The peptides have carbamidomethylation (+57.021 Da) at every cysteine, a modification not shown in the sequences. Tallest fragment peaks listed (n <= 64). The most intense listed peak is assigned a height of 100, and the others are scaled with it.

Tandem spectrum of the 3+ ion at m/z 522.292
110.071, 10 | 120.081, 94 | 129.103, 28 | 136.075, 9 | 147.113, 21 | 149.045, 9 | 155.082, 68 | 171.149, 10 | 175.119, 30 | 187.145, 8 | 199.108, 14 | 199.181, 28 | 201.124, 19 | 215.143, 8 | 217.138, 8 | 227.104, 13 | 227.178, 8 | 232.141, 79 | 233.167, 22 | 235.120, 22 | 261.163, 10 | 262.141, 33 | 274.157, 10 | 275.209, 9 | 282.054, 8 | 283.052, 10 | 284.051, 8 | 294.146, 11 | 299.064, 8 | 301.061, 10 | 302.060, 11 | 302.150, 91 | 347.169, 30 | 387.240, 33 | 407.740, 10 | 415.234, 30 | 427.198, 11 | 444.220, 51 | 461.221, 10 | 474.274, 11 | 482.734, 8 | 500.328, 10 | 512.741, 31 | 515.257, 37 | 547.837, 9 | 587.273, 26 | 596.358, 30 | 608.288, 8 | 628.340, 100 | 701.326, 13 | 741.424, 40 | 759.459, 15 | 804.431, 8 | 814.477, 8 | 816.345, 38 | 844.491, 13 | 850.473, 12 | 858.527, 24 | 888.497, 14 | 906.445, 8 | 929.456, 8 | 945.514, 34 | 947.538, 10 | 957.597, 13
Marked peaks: y1 +K 147.113, y2 +K 275.209, y6 759.459, y7 +V 858.527, y8 +V 957.597, y9²⁺ +H 547.837, y10²⁺ +P 596.358, b5 608.288, y1-H2O 129.103, imm(H) 110.071, imm(F) 120.081
Proposed peptide: FPEPHVVLEELKK
Confidence in the match: probable
Lower-ranked matches: -
Formula: C74H117N17O20
Monoisotopic mass: 1563.8661 Da
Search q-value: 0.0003
Protein match: Selenoprotein H (SELENOH, A0AAA9TXF1)
Precursor neutral mass: 1563.854 Da
Order not fixed by the main ion series: F1-E3, L8-L11

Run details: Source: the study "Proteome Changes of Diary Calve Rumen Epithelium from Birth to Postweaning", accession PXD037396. The sample under study is from Bos taurus. For digestion, trypsin was used. Run on Q Exactive HF, fragmented with HCD.